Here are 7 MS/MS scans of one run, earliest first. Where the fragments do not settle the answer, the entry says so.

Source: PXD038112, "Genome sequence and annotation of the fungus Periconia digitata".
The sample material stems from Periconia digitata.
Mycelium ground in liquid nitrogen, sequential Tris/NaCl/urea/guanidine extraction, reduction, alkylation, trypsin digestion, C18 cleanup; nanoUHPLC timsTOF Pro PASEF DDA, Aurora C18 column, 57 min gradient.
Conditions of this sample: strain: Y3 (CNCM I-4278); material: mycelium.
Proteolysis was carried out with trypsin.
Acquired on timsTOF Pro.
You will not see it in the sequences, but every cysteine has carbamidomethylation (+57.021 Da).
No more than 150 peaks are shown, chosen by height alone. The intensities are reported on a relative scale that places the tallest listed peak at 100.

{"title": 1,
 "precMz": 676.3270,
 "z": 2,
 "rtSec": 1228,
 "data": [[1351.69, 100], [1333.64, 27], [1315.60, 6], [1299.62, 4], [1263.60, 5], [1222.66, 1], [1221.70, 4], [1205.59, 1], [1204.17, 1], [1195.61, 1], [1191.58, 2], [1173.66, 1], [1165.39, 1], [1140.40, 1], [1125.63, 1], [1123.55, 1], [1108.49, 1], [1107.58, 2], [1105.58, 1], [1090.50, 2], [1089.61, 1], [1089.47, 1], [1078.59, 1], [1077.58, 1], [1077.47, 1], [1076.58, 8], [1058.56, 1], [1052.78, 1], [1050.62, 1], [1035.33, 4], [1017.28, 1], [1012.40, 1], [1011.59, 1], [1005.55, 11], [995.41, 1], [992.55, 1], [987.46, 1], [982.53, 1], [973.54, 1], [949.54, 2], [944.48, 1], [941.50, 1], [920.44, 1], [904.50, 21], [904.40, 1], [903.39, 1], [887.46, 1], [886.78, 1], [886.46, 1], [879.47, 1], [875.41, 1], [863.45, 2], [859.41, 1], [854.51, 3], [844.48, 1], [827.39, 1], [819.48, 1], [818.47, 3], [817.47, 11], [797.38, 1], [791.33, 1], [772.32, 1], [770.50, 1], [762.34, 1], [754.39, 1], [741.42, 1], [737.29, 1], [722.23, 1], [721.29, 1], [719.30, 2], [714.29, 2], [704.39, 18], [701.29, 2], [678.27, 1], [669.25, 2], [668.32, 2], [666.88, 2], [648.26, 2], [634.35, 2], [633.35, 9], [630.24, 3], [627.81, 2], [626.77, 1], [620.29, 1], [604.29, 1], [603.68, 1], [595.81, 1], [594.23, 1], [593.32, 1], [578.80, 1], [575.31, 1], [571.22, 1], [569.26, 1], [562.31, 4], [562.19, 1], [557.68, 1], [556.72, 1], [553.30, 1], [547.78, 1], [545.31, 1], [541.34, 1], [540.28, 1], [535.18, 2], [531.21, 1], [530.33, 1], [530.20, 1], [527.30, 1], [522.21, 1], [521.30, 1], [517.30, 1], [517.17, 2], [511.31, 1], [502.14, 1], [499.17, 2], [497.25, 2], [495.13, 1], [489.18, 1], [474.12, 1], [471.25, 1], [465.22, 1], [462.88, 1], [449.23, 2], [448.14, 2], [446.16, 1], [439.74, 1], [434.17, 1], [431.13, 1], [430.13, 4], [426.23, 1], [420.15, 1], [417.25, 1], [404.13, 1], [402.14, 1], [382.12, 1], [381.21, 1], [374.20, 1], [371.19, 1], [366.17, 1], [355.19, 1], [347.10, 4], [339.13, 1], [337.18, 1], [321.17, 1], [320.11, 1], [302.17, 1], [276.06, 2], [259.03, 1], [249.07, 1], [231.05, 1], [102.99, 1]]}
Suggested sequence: CDATSLAALQSSK, very high
Mods: only the fixed ones | Source protein: glutamate-5-semialdehyde dehydrogenase (PDIGIT_LOCUS7640, A0A9W4XJT8) | Residues: 295-307
Peak annotations:
y9 904.50
y7 704.39
y8 817.47
y10 1005.55
y6 633.35
y11 1076.58
y5 562.31
b4-H2O 430.13
b3 347.10
b6-H2O 630.24
y8 13C 818.47
y4 449.23
b7 719.30
b6 648.26
b5-H2O 517.17
b5 535.18
b2 276.06
b7-H2O 701.29
y6 13C 634.35
b4 448.14
b8-H2O 772.32
y3 321.17
y11 13C2 1078.59
b4-H2O 13C 431.13
y11-H2O 1058.56
y11 13C 1077.58
y8 13C2 819.48
Likely interfering peptide: KPDGVLPNGLNVK (2+, m/z 675.89): y5 530.33, y7 741.42, y8 854.51, b11 1105.58, y12 1222.66

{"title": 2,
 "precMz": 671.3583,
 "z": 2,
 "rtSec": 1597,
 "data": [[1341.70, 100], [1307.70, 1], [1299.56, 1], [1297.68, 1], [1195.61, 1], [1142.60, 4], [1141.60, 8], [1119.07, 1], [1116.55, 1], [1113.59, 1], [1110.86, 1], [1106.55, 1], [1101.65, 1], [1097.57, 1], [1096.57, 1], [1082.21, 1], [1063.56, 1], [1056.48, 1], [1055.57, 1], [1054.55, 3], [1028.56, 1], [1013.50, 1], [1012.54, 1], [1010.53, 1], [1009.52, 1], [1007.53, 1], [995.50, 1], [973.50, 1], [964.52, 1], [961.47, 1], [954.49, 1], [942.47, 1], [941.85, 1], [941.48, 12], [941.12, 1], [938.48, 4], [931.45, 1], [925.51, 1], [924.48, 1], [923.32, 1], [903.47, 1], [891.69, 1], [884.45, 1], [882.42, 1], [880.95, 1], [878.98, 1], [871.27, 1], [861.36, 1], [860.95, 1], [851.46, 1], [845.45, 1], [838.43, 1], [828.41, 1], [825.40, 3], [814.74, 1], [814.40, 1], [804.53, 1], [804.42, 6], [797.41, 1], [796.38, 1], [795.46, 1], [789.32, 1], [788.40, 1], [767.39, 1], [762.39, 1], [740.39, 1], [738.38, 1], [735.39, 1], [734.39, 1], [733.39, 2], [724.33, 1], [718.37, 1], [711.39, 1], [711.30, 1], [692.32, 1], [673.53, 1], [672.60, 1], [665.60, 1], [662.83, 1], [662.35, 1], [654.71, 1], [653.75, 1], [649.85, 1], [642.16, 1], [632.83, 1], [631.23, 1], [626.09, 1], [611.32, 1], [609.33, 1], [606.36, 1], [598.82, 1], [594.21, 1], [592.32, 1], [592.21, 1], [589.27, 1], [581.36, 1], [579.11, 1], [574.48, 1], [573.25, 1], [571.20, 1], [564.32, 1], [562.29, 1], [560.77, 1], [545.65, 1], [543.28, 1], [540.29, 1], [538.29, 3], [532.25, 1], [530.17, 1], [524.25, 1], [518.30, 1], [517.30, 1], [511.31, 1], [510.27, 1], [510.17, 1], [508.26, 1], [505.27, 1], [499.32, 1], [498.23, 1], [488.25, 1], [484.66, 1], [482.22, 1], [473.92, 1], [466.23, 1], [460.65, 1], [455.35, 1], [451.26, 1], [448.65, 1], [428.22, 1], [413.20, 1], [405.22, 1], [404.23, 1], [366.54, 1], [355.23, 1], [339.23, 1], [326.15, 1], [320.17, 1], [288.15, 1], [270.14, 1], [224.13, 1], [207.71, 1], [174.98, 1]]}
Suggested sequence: SISIHATDIWAK, very high
Mods: none | Source protein: Methyltransferase type 11 domain-containing protein (PDIGIT_LOCUS7347, A0A9W4UE76) | Residues: 66-77
Peak annotations:
prec 1341.70
y8 941.48
y10 1141.60
y7 804.42
y10 13C 1142.60
b9 938.48
b8 825.40
b5 538.29
y9 1054.55
y6 733.39
b6 609.33
prec-NH3^2+ 662.83
y4 517.30
y6 13C 734.39
b11 1195.61
y4 13C 518.30
b10-H2O 1106.55
prec-H2O^2+ 662.35
y8 13C 942.47
b3-H2O 270.14
y3 404.23
b8^2+ 413.20
y10-H2O^2+ 562.29
a8 797.41
b3 288.15

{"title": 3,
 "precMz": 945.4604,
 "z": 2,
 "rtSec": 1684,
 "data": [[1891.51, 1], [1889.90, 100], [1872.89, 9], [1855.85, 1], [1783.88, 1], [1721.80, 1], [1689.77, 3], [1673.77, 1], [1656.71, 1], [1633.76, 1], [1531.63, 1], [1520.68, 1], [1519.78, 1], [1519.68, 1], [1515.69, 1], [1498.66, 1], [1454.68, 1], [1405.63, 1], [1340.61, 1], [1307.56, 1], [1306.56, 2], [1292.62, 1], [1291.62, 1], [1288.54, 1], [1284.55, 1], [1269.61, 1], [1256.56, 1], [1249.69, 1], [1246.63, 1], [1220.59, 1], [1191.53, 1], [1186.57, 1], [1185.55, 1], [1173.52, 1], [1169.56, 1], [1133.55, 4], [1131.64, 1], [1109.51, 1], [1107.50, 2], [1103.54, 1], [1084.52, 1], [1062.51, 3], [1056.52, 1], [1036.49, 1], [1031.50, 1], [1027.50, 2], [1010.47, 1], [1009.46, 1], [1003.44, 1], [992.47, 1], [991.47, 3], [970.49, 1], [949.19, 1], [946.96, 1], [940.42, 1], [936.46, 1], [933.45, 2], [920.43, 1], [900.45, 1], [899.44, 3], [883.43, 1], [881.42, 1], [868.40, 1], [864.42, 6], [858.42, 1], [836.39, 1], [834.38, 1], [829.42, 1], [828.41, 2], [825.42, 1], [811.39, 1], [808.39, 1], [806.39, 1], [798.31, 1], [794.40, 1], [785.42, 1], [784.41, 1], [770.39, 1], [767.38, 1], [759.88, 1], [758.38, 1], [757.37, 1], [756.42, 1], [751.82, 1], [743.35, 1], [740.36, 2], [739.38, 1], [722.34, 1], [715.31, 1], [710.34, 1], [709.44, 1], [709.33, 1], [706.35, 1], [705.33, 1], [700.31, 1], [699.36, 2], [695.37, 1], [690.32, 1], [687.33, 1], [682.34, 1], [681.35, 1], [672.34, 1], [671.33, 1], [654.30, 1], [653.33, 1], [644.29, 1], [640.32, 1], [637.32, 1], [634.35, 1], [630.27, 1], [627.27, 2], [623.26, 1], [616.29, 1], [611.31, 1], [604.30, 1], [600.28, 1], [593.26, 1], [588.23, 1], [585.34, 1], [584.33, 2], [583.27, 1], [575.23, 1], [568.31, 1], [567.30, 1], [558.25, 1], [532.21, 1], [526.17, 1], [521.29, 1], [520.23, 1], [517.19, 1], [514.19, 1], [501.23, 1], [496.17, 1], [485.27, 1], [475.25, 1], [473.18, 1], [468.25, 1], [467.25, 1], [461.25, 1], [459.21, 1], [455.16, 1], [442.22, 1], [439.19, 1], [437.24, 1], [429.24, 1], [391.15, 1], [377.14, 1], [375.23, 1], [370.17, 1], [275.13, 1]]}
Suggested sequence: GGSTNNLLAAANGDTSALSR, low
Peak annotations:
prec 1889.90
y12 1133.55
y11 1062.51
y10 991.47
b10 899.44
b9 828.41
b8-NH3 740.36
b7-NH3 627.27
b8 757.37
prec-H2O^2+ 936.46
y9 920.43
y13 1246.63
b8 13C 758.38
b7 644.29
b9-NH3 811.39
a12 1056.52
b9 13C 829.42
y10 13C 992.47
b10 13C 900.45
y8 806.39
b10-H2O 881.42
b11 970.49
y16^2+ 794.40
a7 616.29
b6-NH3 514.19
b12 1084.52
b17 1515.69
y6 634.35
b14 1256.56
y17-NH3^2+ 836.39
b8-H2O 739.38
y4-NH3 429.24
b15-NH3 1340.61
y3 375.23
b17-NH3 1498.66

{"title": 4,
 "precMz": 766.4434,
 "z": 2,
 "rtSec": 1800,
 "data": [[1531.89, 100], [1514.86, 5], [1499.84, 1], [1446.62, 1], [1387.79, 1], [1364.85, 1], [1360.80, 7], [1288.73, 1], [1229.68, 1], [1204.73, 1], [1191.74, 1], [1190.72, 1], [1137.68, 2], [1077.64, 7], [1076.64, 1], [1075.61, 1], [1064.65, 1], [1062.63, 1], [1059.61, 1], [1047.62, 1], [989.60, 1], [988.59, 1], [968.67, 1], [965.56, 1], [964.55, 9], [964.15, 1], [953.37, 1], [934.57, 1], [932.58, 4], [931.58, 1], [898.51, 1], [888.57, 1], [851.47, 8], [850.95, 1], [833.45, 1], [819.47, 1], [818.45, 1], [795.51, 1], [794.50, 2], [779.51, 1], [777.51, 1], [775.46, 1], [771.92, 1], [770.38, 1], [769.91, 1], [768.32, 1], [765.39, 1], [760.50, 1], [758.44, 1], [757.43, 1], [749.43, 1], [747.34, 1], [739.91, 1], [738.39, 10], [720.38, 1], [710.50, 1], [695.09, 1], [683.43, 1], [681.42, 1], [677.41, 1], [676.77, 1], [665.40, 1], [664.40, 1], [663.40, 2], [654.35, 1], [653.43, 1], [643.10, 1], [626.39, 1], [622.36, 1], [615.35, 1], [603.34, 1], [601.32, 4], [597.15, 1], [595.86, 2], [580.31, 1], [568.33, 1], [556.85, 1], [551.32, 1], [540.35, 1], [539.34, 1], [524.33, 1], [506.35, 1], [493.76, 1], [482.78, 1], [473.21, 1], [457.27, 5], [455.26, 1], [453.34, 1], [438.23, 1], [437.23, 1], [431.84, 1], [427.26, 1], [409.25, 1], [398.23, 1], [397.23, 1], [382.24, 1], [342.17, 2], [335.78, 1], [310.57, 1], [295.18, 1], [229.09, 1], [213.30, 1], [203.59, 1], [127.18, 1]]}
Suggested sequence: GNGLIILLHGSPGVGK, high
Mods: none | Source protein: AAA+ ATPase domain-containing protein (PDIGIT_LOCUS481, A0A9W4U323) | Residues: 732-747
Peak annotations:
prec 1531.89
y8 738.39
y10 964.55
y9 851.47
y14 1360.80
y11 1077.64
y5 457.27
y7 601.32
y12^2+ 595.86
b8 794.50
b4 342.17
b6-NH3 551.32
b11 1075.61
y12 1190.72
b6 568.33
int LIIL 453.34
b5 455.26
a6 540.35
b9 931.58
y11-H2O 1059.61
y8-H2O 720.38
y9-H2O 833.45
a5 427.26
b13^2+ 615.35
y10^2+ 482.78
prec-H2O^2+ 757.43
a7 653.43
a11 1047.62
b7 681.42
b10 988.59
b3 229.09
b13 1229.68
b8 13C 795.51
y10 13C 965.56

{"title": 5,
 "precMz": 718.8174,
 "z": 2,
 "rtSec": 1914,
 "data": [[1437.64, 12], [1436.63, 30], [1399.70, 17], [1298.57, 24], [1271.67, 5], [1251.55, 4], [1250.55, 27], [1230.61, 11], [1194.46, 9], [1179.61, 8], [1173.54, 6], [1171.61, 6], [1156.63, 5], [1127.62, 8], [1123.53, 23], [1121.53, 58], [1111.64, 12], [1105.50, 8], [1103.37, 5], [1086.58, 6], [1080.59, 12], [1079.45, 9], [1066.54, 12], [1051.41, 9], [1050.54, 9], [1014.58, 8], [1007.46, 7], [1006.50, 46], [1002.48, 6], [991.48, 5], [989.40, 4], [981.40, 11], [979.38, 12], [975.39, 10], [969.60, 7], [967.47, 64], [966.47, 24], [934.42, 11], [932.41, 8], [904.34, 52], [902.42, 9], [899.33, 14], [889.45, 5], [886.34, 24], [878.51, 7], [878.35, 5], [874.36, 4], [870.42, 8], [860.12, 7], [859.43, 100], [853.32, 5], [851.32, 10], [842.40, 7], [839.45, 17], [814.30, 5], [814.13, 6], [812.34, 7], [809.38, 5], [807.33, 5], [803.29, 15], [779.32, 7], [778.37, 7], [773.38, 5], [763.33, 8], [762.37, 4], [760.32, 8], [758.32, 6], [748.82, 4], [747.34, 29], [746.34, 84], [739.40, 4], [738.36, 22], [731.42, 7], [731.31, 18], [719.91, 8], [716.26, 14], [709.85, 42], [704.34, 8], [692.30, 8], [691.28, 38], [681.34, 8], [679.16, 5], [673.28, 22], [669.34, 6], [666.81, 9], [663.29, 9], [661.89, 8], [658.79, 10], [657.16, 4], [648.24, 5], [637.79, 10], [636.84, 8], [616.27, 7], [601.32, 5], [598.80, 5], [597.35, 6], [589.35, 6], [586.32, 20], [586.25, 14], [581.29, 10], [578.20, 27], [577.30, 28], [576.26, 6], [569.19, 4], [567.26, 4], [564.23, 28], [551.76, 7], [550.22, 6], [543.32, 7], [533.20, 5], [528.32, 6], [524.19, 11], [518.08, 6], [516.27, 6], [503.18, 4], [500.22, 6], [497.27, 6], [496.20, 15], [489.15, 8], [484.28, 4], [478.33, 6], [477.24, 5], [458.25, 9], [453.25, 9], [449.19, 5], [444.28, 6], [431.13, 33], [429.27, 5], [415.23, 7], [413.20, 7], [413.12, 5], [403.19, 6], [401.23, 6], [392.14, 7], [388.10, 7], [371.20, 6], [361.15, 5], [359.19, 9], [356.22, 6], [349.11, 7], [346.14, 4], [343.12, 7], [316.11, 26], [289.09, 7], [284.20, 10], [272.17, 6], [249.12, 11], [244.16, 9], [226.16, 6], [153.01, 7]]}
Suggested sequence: DAEDFLCQVDPK, very high
Mods: only the fixed ones | Source protein: HhH-GPD domain-containing protein (PDIGIT_LOCUS11426, A0A9W4XNS2) | Residues: 256-267
Peak annotations:
y7 859.43
y6 746.34
y9 1121.53
y8 1006.50
b6 691.28
b4 431.13
prec 1436.63
y6 13C 747.34
b5 578.20
y10 1250.55
b3 316.11
b6-H2O 673.28
y5 586.32
prec 13C 1437.64
b8 979.38
b7 851.32
y2 244.16
y4 458.25
a6 663.29
y3 359.19
y7-NH3 842.40
int EDF 392.14
b4-H2O 413.12
y10 13C 1251.55

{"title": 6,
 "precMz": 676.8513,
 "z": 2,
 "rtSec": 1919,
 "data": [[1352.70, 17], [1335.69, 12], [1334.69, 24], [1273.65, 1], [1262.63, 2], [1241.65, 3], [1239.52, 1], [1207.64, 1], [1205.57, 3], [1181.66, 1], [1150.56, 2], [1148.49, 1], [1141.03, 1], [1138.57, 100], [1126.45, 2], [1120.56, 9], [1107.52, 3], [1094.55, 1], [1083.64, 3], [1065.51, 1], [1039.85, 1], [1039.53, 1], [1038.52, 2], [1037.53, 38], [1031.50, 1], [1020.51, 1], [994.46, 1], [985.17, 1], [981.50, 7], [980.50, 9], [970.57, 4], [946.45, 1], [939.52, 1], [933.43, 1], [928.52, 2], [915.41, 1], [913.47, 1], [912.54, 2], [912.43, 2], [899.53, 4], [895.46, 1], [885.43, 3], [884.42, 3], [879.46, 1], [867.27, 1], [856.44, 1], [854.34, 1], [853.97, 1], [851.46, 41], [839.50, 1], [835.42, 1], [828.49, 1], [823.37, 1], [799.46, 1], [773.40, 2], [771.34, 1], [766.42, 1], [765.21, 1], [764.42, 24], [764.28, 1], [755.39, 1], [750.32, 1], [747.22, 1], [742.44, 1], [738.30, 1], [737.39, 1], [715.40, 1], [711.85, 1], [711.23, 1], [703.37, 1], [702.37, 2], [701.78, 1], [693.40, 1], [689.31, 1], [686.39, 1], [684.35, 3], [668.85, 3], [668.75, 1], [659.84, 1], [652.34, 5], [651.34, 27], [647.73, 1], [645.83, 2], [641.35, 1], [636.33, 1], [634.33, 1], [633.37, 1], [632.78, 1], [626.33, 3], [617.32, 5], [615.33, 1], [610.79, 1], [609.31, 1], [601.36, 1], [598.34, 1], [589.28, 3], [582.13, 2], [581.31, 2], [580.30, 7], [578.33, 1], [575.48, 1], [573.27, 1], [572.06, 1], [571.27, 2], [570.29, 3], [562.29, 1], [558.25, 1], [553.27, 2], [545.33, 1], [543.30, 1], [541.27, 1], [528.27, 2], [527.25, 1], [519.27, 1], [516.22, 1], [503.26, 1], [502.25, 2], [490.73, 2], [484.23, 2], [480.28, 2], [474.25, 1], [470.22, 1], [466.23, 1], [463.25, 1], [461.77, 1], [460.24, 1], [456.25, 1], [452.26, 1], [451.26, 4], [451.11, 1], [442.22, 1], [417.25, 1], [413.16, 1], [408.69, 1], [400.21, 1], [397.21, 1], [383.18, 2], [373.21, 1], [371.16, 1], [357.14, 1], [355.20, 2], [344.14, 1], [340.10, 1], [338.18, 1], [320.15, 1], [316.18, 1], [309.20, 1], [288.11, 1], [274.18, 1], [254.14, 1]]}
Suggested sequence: TLTGESIAEYLR, very high
Mods: none | Source protein: AAA+ ATPase domain-containing protein (PDIGIT_LOCUS7208, A0A9W4UF31) | Residues: 835-846
Peak annotations:
y10 1138.57
y7 851.46
y9 1037.53
y5 651.34
y6 764.42
prec 1352.70
y10-H2O 1120.56
y8 980.50
y8 13C 981.50
y4 580.30
y11-H2O^2+ 617.32
y5 13C 652.34
y3 451.26
y11^2+ 626.33
b7-H2O 684.35
b6 589.28
b9-H2O 884.42
b7 702.37
b5-H2O 484.23
b4-H2O 355.20
b5 502.25
y4 13C 581.31
b6-H2O 571.27
b8 773.40
y9 13C 1038.52
b10 1065.51
y9-NH3 1020.51
b4 373.21
a5 474.25
b8-H2O 755.39
y9 13C2 1039.53
y9^2+ 519.27
y3 13C 452.26
y4-H2O 562.29
b5 13C 503.26
b7 13C 703.37
b3 316.18

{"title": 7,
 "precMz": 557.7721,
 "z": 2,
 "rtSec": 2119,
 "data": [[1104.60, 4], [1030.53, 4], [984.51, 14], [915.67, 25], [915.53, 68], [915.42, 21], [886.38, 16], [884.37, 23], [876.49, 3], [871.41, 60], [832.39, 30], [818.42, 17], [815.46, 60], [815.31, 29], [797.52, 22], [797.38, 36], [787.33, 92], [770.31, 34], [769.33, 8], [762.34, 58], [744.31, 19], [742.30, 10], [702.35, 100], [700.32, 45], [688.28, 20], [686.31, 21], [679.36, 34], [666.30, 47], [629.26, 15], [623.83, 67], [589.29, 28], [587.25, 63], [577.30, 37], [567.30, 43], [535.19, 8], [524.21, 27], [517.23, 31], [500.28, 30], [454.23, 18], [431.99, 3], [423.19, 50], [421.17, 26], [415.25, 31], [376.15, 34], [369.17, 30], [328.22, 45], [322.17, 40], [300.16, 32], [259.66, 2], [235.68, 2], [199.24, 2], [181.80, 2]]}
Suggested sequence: EAPGVDMSPLV, high
Mods: none | Source protein: Ketoreductase (KR) domain-containing protein (PDIGIT_LOCUS8459, A0A9W4UFA4) | Residues: 334-344
Peak annotations:
b8 787.33
y3 328.22
y4 415.25
b9 884.37
b5 454.23
b8-H2O 769.33